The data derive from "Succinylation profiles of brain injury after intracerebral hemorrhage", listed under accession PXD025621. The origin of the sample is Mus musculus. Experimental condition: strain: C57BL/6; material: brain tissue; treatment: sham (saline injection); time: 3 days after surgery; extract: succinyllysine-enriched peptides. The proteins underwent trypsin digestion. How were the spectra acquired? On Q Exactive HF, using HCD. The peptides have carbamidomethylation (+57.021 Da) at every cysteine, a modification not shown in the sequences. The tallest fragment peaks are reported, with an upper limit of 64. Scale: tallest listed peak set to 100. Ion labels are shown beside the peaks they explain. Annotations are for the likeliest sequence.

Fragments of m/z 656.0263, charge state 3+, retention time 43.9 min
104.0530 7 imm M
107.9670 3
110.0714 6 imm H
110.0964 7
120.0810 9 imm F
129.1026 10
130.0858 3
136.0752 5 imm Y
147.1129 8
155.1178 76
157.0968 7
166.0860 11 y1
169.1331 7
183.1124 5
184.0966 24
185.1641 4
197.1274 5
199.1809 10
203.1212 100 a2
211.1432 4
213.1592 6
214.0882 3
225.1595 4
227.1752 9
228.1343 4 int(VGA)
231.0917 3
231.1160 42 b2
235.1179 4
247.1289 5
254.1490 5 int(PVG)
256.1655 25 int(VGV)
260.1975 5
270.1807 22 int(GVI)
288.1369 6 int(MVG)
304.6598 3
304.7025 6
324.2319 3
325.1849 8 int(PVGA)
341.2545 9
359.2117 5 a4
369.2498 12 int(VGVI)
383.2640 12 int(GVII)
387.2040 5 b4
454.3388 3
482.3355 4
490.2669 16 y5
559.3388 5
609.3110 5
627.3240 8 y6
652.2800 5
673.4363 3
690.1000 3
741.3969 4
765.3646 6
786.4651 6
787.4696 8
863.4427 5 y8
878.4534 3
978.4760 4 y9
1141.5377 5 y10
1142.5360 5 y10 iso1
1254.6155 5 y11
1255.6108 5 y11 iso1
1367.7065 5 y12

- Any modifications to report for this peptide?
  No modification to report.

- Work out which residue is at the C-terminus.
  Phenylalanine (F)

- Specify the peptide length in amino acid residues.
  18 residues long.

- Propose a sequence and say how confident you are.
  1) VMVGVIILYDHVHPVGAF (secure)

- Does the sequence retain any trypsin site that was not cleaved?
  There are none.

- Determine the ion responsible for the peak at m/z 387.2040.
  The identity of the m/z 387.2040 peak is b4: the first 4 residues (VMVG), charge 1+.